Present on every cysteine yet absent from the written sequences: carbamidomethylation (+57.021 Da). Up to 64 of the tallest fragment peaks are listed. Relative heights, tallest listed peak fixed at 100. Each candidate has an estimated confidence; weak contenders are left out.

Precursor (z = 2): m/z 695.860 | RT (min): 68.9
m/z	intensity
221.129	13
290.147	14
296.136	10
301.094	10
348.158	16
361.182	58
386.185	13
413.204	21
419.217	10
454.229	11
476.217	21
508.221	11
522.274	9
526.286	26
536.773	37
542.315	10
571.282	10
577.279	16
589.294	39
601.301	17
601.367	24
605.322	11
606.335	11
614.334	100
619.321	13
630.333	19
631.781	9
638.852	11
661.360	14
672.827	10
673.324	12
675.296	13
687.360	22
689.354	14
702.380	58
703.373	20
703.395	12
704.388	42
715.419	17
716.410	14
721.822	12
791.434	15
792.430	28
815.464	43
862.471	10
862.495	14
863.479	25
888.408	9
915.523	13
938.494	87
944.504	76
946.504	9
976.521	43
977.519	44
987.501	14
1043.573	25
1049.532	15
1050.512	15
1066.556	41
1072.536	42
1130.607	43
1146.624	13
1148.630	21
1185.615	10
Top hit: YPSVELLIN[Deamidated]GER - likely, 70%; or YPSVELIIN[Deamidated]GER - unlikely, 30%
These differ only by I and L, which have the same mass.
Measured neutral mass: 1389.705 Da
Ions assigned (top candidate):
221.129	13	?
290.147	14	?
296.136	10	?
301.094	10	?
348.158	16	b3
361.182	58	y3
386.185	13	?
413.204	21	internal-PSVE
419.217	10	?
454.229	11	?
476.217	21	y4
508.221	11	?
522.274	9	?
526.286	26	internal-PSVEL
536.773	37	?
542.315	10	?
571.282	10	y5-H2O
577.279	16	?
589.294	39	y5
601.301	17	?
601.367	24	?
605.322	11	y11-H2O^2+
606.335	11	?
614.334	100	y11^2+
619.321	13	?
630.333	19	?
631.781	9	?
638.852	11	?
661.360	14	a6
672.827	10	?
673.324	12	?
675.296	13	?
687.360	22	prec-NH3^2+
689.354	14	b6
702.380	58	y6
703.373	20	?
703.395	12	?
704.388	42	?
715.419	17	?
716.410	14	?
721.822	12	?
791.434	15	?
792.430	28	?
815.464	43	y7
862.471	10	?
862.495	14	?
863.479	25	?
888.408	9	?
915.523	13	b8
938.494	87	?
944.504	76	y8
946.504	9	?
976.521	43	?
977.519	44	?
987.501	14	?
1043.573	25	y9
1049.532	15	?
1050.512	15	?
1066.556	41	?
1072.536	42	?
1130.607	43	y10
1146.624	13	?
1148.630	21	?
1185.615	10	?

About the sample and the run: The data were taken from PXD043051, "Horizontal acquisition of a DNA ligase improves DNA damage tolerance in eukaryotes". Derived from Adineta vaga. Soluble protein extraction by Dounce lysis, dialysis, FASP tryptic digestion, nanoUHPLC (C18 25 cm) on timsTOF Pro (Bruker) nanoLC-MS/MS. The sample: material: whole animal soluble protein extract. Peptides were produced with trypsin as the protease. The peptides were measured on timsTOF Pro.